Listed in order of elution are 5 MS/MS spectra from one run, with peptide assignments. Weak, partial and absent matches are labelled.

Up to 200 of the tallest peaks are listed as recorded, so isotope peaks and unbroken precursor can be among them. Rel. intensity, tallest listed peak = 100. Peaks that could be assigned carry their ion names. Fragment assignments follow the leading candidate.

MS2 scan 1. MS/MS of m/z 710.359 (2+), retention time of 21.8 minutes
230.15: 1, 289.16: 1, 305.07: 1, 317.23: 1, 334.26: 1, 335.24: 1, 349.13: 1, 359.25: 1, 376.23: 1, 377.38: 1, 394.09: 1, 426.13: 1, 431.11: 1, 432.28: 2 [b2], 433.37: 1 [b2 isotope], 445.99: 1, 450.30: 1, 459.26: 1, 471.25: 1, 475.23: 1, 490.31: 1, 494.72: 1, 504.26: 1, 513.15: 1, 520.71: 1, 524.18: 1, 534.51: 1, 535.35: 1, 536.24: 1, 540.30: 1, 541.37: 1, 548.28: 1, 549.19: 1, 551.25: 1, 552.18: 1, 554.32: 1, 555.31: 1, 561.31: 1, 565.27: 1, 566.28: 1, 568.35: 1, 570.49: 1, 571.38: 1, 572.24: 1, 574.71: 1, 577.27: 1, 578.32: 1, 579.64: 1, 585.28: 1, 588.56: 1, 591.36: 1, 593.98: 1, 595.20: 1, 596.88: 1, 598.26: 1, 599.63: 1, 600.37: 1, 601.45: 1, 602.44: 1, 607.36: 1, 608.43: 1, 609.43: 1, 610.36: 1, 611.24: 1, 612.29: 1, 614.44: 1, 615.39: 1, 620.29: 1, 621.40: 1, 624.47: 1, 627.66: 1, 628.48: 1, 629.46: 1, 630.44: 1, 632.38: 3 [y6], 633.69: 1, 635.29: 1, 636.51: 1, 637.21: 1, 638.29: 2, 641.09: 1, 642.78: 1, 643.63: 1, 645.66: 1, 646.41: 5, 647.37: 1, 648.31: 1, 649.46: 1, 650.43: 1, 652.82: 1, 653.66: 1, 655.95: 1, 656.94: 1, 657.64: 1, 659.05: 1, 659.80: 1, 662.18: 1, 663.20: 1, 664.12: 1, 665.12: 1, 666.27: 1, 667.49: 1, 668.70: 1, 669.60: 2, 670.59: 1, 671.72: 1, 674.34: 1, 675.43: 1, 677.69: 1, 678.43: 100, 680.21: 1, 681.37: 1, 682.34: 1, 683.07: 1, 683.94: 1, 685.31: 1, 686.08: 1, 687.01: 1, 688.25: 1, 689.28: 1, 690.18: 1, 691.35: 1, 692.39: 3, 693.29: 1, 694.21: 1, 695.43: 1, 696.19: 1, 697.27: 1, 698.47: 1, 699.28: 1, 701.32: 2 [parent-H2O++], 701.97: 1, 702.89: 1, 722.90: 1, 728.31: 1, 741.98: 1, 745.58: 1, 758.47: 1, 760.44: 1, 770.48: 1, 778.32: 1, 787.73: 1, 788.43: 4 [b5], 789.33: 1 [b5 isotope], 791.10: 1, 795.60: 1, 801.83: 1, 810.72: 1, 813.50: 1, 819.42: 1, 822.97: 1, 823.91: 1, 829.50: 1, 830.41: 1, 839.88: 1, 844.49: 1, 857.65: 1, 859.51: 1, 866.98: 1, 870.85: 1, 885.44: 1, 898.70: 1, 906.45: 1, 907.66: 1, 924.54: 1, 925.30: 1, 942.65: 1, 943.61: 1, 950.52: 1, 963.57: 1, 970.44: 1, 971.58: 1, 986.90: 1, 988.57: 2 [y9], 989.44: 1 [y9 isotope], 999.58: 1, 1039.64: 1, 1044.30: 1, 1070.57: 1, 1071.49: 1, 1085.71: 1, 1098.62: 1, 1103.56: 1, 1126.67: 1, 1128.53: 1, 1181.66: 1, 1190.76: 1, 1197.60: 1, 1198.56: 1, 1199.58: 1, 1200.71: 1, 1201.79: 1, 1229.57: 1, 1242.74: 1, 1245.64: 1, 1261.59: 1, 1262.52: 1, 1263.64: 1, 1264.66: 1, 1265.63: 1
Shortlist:
1. [TMT6plex]-SDENIPGGVM[Oxidation]R	90%
Theoretical neutral mass: 1418.7027 Da | Matched intensity: 8% | Species: Homo sapiens

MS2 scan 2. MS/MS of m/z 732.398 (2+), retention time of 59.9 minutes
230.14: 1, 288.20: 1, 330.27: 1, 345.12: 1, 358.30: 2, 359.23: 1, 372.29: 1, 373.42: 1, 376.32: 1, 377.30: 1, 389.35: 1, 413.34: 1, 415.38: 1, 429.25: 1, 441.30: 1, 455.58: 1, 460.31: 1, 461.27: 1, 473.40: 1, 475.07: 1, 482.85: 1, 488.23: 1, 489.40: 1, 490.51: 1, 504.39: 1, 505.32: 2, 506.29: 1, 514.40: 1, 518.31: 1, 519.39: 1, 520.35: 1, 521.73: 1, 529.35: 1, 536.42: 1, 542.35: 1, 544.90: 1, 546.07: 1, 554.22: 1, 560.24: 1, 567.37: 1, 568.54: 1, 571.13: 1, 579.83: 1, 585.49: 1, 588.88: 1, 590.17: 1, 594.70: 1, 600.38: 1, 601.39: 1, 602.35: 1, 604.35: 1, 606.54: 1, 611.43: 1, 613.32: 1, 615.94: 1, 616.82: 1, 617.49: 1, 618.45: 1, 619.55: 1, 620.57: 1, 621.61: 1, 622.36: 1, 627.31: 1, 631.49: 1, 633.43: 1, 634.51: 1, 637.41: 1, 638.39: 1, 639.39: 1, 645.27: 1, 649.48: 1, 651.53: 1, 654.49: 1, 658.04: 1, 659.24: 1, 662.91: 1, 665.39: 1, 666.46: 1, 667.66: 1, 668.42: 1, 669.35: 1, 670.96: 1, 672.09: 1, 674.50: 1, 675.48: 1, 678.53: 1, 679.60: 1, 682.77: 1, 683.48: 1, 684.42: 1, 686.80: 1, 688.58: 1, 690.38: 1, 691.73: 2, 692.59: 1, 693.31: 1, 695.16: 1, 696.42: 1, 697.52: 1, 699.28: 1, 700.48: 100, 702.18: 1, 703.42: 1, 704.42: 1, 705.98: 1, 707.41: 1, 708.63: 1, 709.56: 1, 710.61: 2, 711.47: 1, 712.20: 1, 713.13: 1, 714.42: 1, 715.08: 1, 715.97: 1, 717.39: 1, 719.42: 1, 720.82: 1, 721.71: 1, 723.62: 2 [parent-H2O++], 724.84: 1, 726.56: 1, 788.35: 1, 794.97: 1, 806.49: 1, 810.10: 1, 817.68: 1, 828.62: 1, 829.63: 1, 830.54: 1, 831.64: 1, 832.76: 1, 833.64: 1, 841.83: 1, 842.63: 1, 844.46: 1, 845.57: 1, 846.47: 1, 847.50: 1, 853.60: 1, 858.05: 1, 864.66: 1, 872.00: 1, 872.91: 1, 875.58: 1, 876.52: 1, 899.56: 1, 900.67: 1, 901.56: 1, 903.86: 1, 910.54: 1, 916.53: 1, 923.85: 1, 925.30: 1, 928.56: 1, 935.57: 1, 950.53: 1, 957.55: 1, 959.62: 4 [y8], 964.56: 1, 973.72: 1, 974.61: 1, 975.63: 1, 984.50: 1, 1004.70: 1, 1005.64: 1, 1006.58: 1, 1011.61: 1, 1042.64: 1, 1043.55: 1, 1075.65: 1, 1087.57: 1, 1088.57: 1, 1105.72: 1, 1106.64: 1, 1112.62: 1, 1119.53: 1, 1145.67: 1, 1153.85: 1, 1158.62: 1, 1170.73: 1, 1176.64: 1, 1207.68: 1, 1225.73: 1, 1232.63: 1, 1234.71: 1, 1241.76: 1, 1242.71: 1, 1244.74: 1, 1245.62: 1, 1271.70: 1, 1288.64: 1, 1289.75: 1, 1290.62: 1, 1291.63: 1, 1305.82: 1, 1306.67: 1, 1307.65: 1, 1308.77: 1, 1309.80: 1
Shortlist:
1. [TMT6plex]-QM[Oxidation]PQPTFTLR	60%

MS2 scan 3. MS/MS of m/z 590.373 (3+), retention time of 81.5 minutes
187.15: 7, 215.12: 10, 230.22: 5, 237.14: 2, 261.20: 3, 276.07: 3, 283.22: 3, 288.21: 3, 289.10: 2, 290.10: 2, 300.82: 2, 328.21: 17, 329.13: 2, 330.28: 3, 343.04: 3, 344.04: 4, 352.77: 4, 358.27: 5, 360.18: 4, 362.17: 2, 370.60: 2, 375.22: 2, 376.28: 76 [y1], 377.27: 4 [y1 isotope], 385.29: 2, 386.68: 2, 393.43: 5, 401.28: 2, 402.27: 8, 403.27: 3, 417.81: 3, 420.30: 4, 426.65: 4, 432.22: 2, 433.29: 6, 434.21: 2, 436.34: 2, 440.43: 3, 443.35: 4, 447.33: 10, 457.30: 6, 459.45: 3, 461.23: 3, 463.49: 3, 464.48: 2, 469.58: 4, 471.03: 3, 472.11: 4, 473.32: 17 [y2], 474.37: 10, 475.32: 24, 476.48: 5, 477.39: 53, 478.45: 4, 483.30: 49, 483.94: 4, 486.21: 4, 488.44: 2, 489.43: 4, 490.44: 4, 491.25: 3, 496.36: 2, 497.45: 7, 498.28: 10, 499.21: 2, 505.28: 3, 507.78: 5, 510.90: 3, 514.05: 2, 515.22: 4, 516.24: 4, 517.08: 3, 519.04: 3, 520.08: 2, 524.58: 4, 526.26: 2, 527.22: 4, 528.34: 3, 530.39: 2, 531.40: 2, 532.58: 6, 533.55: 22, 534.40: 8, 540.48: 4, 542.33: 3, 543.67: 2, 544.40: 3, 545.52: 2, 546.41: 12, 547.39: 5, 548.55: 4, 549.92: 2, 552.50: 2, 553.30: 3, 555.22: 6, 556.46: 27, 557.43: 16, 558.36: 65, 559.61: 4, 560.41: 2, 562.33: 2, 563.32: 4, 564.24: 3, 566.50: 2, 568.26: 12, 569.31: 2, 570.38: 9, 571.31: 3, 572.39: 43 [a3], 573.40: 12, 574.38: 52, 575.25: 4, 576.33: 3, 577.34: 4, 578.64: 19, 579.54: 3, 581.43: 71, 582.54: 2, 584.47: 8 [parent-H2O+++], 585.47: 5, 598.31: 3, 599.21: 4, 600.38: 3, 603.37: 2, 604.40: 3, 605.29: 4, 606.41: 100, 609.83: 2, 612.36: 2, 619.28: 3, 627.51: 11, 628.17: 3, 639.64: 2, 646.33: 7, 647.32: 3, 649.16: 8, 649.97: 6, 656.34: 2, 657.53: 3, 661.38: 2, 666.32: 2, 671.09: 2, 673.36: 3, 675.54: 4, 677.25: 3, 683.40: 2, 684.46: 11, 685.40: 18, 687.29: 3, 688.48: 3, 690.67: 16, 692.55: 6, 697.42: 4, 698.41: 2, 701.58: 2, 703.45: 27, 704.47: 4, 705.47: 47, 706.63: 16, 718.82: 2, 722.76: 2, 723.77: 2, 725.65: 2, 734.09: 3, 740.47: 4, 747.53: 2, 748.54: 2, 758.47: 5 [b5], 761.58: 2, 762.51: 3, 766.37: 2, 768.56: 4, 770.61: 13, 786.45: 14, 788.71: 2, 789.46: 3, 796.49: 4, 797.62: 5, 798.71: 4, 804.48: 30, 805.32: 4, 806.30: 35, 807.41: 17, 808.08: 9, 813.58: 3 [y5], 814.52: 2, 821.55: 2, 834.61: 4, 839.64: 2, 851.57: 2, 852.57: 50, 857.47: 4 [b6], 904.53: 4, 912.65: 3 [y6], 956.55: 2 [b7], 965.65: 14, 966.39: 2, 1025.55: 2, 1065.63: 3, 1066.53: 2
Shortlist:
1. [TMT6plex]-QIEASVVAIRPK[TMT6plex]	65%

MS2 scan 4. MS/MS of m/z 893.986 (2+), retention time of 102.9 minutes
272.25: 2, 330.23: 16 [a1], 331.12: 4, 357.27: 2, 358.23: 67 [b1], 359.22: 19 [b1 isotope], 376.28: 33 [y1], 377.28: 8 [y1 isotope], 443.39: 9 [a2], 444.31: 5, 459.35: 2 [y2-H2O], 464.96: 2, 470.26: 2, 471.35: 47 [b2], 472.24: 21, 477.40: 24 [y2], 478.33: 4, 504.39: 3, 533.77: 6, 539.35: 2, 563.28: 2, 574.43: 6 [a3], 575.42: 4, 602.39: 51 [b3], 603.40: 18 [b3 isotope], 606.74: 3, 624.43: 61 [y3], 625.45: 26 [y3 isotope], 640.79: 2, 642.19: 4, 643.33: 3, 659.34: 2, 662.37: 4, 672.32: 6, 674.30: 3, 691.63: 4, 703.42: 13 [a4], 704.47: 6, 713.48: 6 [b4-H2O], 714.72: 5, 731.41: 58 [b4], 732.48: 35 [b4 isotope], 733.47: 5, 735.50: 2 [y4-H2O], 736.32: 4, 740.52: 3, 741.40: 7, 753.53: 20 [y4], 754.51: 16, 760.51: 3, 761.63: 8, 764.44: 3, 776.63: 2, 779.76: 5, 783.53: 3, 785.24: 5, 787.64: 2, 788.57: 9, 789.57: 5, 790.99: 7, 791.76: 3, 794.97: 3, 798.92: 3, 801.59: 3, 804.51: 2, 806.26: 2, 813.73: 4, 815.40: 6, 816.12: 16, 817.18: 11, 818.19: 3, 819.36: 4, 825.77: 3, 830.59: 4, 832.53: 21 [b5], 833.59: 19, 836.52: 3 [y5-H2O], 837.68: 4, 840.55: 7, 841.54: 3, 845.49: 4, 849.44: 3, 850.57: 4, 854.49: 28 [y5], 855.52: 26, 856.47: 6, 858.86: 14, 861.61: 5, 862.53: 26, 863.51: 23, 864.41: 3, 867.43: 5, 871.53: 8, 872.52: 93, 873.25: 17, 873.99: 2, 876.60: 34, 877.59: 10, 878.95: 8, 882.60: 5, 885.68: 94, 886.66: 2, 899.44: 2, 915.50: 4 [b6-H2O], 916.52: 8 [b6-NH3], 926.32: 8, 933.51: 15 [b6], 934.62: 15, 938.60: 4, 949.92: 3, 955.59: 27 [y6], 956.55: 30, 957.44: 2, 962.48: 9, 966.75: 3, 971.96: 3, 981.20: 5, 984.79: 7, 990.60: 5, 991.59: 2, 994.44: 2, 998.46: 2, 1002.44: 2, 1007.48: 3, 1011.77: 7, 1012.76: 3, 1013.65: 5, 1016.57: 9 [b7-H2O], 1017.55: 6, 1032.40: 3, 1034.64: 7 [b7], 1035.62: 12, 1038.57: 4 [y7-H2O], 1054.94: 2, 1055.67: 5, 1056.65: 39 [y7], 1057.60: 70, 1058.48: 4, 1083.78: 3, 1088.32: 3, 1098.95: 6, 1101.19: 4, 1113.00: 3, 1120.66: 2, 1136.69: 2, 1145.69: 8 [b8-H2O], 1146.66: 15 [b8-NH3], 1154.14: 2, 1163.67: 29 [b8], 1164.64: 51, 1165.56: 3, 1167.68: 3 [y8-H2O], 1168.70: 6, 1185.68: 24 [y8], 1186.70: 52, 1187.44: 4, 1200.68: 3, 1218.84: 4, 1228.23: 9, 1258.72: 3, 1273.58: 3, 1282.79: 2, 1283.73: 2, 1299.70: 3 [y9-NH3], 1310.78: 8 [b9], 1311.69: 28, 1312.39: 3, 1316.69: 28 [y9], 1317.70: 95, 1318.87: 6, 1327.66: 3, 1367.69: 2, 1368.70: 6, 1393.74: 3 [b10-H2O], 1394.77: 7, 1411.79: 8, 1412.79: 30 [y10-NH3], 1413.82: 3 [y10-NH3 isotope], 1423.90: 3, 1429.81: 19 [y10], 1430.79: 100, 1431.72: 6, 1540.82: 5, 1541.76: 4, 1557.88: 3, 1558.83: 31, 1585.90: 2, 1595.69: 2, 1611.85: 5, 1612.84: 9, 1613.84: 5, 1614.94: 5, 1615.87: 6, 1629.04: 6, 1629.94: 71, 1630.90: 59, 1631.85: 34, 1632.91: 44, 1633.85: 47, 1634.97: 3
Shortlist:
1. [TMT6plex]-QLMETTTEFTK[TMT6plex]	99%
Theoretical neutral mass: 1785.9588 Da | Matched intensity: 34% | Species: Homo sapiens

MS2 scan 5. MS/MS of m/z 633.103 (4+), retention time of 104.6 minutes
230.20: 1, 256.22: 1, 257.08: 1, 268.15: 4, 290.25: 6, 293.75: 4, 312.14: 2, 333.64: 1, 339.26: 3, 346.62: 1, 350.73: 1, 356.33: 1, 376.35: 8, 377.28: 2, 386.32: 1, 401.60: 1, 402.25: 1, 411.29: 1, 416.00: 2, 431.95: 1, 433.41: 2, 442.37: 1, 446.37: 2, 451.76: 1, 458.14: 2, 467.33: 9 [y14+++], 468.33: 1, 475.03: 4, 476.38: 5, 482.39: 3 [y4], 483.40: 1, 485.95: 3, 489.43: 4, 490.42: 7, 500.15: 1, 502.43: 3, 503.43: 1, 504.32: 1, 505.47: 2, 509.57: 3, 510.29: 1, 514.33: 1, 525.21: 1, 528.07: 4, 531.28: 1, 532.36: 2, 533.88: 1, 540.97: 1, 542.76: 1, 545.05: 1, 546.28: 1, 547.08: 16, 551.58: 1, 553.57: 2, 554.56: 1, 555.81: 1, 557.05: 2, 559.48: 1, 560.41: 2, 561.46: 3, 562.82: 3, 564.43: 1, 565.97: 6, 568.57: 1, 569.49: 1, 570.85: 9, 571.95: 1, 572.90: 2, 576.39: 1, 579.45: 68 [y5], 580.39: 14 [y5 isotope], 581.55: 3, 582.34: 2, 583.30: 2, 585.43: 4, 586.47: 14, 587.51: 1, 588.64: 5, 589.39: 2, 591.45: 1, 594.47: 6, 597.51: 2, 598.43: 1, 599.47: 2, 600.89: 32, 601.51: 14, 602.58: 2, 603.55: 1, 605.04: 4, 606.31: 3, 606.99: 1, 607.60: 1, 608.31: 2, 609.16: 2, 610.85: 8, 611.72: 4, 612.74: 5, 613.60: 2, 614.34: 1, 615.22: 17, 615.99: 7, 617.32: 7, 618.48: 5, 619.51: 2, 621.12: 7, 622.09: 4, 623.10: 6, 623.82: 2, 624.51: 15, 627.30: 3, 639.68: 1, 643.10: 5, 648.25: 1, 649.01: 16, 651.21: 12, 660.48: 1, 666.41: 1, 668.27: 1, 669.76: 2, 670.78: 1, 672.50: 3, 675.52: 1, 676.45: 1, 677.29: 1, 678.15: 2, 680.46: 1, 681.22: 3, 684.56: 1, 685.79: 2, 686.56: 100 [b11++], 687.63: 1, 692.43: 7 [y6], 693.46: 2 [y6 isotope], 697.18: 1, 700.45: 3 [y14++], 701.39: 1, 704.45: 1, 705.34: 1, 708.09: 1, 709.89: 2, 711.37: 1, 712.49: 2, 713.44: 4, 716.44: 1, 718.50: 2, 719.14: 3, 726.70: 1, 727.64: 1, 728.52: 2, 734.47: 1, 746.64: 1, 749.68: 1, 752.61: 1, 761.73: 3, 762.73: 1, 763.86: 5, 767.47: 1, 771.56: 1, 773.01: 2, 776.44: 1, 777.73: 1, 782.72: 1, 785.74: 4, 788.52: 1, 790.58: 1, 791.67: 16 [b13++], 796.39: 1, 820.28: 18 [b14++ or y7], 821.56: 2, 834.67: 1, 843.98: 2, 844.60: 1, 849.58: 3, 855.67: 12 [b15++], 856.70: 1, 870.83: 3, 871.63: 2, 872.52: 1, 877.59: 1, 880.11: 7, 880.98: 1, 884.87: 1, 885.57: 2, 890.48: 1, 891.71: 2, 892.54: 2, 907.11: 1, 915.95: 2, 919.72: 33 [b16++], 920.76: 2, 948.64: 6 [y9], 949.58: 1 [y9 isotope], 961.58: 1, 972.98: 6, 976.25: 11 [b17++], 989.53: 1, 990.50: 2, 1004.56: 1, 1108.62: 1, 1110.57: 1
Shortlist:
1. [TMT6plex]-RAPTC[Carbamidomethyl]SLDGALPLGAQIPAVHR	99%
Theoretical neutral mass: 2528.3849 Da | Matched intensity: 37% | Species: Homo sapiens

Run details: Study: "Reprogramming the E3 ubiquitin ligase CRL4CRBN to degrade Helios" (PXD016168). Sample from Homo sapiens. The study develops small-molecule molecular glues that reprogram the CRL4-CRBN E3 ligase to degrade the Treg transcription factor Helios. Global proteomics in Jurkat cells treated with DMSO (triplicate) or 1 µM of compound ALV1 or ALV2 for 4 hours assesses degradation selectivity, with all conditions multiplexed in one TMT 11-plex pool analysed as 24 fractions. Sample details: run type: fraction series; strain: Jurkat; material: cells; health: T-cell acute lymphoblastic leukemia cell line; time: 4 hours; tmt channels: vehicle (DMSO) x3, ALV1 1 µM, ALV2 1 µM; fraction: 10. Protease: trypsin. Measured on Orbitrap Fusion Lumos (CID). MS2 resolution: low (0.5 m/z tolerance).